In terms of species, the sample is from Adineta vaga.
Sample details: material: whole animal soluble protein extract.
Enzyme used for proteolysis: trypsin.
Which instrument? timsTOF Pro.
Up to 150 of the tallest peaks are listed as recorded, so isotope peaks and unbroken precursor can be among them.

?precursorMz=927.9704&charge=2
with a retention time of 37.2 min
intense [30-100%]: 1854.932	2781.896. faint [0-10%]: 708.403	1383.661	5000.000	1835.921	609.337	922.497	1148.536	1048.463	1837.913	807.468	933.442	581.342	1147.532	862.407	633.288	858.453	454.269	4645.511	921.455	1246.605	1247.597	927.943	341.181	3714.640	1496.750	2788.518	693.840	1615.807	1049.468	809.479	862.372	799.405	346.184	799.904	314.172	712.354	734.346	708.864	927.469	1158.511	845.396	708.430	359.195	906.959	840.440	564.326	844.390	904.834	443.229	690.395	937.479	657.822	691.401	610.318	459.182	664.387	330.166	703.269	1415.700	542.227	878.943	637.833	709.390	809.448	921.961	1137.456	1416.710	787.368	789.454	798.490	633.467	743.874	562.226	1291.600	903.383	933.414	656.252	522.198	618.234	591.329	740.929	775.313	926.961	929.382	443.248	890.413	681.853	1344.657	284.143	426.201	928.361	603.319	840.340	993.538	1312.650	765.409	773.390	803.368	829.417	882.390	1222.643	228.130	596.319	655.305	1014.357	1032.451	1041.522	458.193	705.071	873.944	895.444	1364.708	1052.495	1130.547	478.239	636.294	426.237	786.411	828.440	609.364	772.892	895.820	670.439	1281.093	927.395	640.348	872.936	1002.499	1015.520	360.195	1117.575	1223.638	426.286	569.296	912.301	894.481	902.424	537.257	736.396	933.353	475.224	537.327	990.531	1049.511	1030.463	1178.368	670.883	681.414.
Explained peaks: 341.18 b4-H2O; 346.18 y3; 359.20 b4; 360.20 b4+i; 454.27 b5-H2O; 475.22 y4; 581.34 a6; 591.33 b6-H2O; 609.34 b6; 633.29 y6; 681.85 b14-H2O²⁺; 690.40 b7-H2O; 708.40 b7; 734.35 y7; 789.45 b8-H2O; 799.41 y15²⁺; 799.90 y15²⁺+i; 807.47 b8; 844.39 y8-H2O; 862.41 y8; 922.50 b9; 933.44 y9; 993.54 b10; 1030.46 y10-H2O; 1048.46 y10; 1049.47 y10+i; 1147.53 y11; 1222.64 b12; 1223.64 b12+i; 1246.61 y12; 1383.66 y13; 1496.75 y14; 1854.93 parent
First choice: GSLTIHVVDAQTSAENGR
Reliability: probable, 90%
Modified residues: none
Chemical formula: C76H127N25O29
Error: +1.7 ppm
Share of listed intensity explained: 64%
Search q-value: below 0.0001
Measured neutral mass: 1853.926 Da